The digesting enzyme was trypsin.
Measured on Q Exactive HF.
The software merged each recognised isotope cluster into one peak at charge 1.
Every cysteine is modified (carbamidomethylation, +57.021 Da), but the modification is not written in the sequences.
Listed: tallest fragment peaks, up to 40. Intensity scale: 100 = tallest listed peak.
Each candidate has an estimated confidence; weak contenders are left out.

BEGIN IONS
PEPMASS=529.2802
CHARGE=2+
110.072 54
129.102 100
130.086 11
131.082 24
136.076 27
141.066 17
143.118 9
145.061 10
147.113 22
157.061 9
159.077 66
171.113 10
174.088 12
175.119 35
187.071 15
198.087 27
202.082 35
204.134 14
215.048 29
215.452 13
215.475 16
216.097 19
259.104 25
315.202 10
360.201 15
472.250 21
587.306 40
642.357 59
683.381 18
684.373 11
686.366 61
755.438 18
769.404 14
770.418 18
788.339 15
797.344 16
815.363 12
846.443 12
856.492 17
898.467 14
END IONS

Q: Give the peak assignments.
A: 175.119 -> y1 +R, 587.306 -> y5, 686.366 -> y6 +V, 202.082 -> b2 +NS, 259.104 -> b3 +G, 174.088 -> a2, 110.072 -> immonium H

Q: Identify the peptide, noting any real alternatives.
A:
- NSGIVGFHAR (99%)

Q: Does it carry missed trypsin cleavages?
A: Zero missed sites.